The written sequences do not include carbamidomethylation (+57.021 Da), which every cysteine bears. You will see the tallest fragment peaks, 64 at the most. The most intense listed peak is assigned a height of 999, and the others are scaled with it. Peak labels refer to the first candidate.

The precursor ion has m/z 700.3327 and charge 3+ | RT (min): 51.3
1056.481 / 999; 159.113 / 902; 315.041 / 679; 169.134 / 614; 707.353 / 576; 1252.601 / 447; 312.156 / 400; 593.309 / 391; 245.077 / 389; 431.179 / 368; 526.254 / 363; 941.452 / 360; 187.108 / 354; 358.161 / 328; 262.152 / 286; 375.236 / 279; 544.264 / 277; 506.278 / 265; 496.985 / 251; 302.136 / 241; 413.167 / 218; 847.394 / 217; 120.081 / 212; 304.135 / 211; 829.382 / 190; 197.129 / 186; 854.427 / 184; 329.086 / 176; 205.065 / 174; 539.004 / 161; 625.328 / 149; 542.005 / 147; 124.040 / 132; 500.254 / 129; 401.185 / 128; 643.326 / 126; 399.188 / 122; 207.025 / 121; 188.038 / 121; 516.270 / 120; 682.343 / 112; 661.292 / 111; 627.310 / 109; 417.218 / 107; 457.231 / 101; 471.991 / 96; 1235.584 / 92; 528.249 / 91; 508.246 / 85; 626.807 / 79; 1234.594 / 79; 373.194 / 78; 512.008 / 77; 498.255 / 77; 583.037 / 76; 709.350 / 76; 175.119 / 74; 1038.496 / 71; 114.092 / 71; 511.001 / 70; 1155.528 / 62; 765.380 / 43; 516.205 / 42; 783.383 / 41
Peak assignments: 120.081 (immonium F) | 159.113 (a2) | 169.134 (int(PV-CO)) | 175.119 (y1) | 187.108 (b2) | 197.129 (int(PV)) | 205.065 (int(GM(+15.99))) | 245.077 (int(DE)) | 262.152 (y2) | 302.136 (b3) | 304.135 (int(VGM(+15.99))) | 312.156 (int(PVD)) | 358.161 (int(DEI)) | 375.236 (y3) | 399.188 (int(PVDS)) | 401.185 (int(VGM(+15.99)P)) | 413.167 (b4-H2O) | 417.218 (int(IVGM(+15.99))) | 431.179 (b4) | 457.231 (int(VDEI)) | 506.278 (y4) | 516.270 (a5) | 526.254 (b5-H2O) | 544.264 (b5) | 593.309 (y5) | 625.328 (b6-H2O) | 626.807 (y11(2+)) | 627.310 (y11(2+)+i) | 643.326 (b6) | 682.343 (b7-H2O) | 707.353 (y6) | 829.382 (b8-H2O) | 847.394 (b8) | 854.427 (y7) | 941.452 (y8) | 1056.481 (y9) | 1234.594 (y11-H2O) | 1235.584 (y11-NH3) | 1252.601 (y11)
Plausible peptides:
1. SVDEIVGM(+15.99)PVDSFNSMLSR 99%
PTMs: oxidation on M8; Molecular formula: C88H143N23O32S2; Precursor error: +2.5 ppm; Explained intensity: 78%; Bond coverage: 15 of 18; Protein: Nuclear factor erythroid 2-related factor 3 (NFE2L3, Q9Y4A8); Protein positions: 550-568; Protein's organism: Homo sapiens

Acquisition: The analysed material came from Homo sapiens. Fragmentation was carried out by HCD.